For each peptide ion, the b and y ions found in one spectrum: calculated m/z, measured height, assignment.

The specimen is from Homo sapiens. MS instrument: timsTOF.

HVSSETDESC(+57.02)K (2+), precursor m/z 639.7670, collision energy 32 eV
(237.135) 758 b2+
(523.218) 606 y4+
(638.245) 1000 y5+
(641.289) 444 b6+
(739.293) 626 y6+
(756.316) 798 b7+
(868.335) 212 y7+
(885.358) 455 b8+
(955.367) 101 y8+
(972.391) 232 b9+
(1042.399) 495 y9+
(1141.468) 344 y10+

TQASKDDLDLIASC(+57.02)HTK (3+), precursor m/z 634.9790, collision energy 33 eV
(385.219) 158 y3+
(516.278) 516 b5+
(545.250) 484 y4+
(632.282) 484 y5+
(636.328) 95 b12++
(703.319) 495 y6+
(746.332) 442 b7+
(758.377) 411 y13++
(816.403) 853 y7+
(859.416) 211 b8+
(974.443) 1000 b9+
(1044.514) 568 y9+
(1087.527) 884 b10+

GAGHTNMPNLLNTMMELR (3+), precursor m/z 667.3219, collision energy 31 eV
(335.142) 851 b7++
(440.690) 552 b9++
(497.232) 313 b10++
(538.237) 164 b6+
(548.286) 492 y4+
(661.320) 1000 b13++
(666.344) 507 y11++
(669.277) 709 b7+
(679.327) 366 y5+
(766.330) 448 b8+
(780.374) 254 y6+
(880.373) 634 b9+
(894.417) 187 y7+
(907.939) 478 y15++
(993.457) 231 b10+
(1007.501) 194 y8+
(1106.541) 187 b11+

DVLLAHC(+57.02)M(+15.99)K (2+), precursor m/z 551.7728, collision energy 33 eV
(215.103) 100 b2+
(328.187) 749 b3+
(454.179) 145 y3+
(775.359) 1000 y6+
(888.443) 793 y7+
(956.433) 169 b8+

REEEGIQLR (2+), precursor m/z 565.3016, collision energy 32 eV
(415.194) 933 b3+
(586.367) 489 y5+
(601.258) 711 b5+
(714.342) 478 b6+
(715.410) 600 y6+
(842.400) 456 b7+
(844.452) 1000 y7+
(955.484) 778 b8+
(973.495) 611 y8+

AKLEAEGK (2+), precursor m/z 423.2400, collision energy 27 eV
(204.134) 634 y2+
(313.223) 383 b3+
(333.177) 279 y3+
(404.214) 1000 y4+
(513.303) 645 b5+
(533.257) 459 y5+
(646.341) 459 y6+
(774.436) 153 y7+

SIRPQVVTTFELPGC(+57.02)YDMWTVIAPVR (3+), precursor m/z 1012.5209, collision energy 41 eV
(371.240) 652 y3+
(442.277) 602 y4+
(555.361) 178 y5+
(629.843) 441 b11++
(654.430) 1000 y6+
(681.404) 924 b6+
(686.385) 500 b12++
(734.912) 652 b13++
(755.477) 619 y7+
(780.473) 483 b7+
(832.900) 610 y14++
(881.520) 271 b8+
(941.557) 941 y8+
(1048.003) 500 b18++
(1129.636) 500 b10+
(1141.043) 390 b19++
(1258.679) 398 b11+
(1333.161) 271 b23++
(1371.763) 381 b12+

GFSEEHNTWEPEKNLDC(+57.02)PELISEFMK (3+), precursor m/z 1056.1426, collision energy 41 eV
(641.296) 434 y5+
(687.273) 434 b6+
(722.294) 604 b12++
(801.316) 688 b7+
(862.423) 387 y14++
(975.471) 773 y16++
(1088.443) 330 b9+
(1093.560) 490 y9+
(1150.482) 1000 b19++
(1217.486) 717 b10+
(1373.628) 406 y22++
(1481.701) 453 y12+
(1595.744) 198 y13+

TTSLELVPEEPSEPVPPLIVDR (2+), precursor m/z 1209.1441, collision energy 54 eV
(389.214) 839 y3+
(403.219) 753 b4+
(502.298) 462 y4+
(532.261) 817 b5+
(615.382) 764 y5+
(645.345) 1000 b6+
(744.414) 677 b7+
(809.488) 323 y7+
(841.467) 699 b8+
(1005.609) 140 y9+
(1099.552) 462 b10+
(1134.652) 516 y10+
(1221.684) 548 y11+
(1318.737) 688 y12+

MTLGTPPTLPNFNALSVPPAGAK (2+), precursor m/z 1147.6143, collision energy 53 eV
(443.261) 277 y5+
(504.249) 80 b5+
(540.314) 848 y6+
(601.301) 1000 b6+
(726.414) 250 y8+
(1382.743) 464 y14+
(1455.730) 214 b14+

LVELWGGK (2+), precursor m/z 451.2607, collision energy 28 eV
(261.156) 261 y3+
(342.202) 440 b3+
(447.235) 946 y4+
(560.319) 783 y5+
(689.362) 1000 y6+
(788.430) 505 y7+

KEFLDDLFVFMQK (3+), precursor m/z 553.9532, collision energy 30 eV
(258.145) 594 b2+
(275.171) 1000 y2+
(405.213) 485 b3+
(406.212) 208 y3+
(518.297) 624 b4+
(553.280) 525 y4+
(554.290) 238 b9++
(633.324) 802 b5+
(652.349) 664 y5+
(748.351) 89 b6+
(799.417) 713 y6+
(861.435) 495 b7+
(912.501) 535 y7+
(1008.504) 89 b8+

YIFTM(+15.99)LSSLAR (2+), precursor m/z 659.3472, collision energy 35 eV
(277.155) 641 b2+
(359.240) 650 y3+
(446.272) 1000 y4+
(533.304) 922 y5+
(646.388) 825 y6+
(785.390) 417 b6+
(793.424) 330 y7+
(894.471) 835 y8+
(1041.540) 330 y9+